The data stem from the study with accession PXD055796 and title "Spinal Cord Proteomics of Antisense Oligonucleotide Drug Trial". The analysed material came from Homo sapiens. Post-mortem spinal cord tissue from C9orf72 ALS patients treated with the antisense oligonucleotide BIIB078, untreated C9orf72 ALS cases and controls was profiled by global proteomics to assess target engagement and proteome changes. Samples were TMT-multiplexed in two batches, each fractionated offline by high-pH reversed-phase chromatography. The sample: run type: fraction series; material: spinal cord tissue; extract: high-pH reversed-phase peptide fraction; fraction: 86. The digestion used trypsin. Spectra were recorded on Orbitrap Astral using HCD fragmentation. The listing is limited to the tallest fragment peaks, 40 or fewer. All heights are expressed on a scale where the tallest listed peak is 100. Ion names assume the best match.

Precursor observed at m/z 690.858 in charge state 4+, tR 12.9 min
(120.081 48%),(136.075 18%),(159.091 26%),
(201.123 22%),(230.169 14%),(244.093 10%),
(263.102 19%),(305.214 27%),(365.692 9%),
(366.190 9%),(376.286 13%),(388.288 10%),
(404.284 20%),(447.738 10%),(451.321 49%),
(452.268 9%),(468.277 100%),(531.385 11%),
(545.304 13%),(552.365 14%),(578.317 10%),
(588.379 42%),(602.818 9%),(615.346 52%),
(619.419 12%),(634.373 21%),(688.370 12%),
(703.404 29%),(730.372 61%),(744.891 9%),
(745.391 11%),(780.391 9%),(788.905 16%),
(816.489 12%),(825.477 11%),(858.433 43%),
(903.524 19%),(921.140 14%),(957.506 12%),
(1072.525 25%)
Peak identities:
120.081	Imm-F
136.075	Imm-Y
159.091	Imm-W
201.123	internal IS
244.093	internal DQ
263.102	internal FD
305.214	cleaved tag
451.321	y1
452.268	y5^2
468.277	b1
545.304	y6^2
588.379	y2
602.818	y7^2
615.346	b2
703.404	y3
730.372	b3
744.891	y10^2
745.391	y10^2+i
816.489	y4
858.433	b4
903.524	y5
957.506	b5
1072.525	b6
Hits:
- (tmtpro)-YFDQVDISNGLDWSLDHK(tmtpro)	99%
Mods: a TMTpro tag on the N-terminus and a TMTpro tag on K18 | Theoretical neutral mass: 2759.4052 Da | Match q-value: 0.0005 | From protein: Regucalcin (RGN, Q15493) | Protein positions: 146-163 | Residues the ladder does not order: I7-S8, N9-L11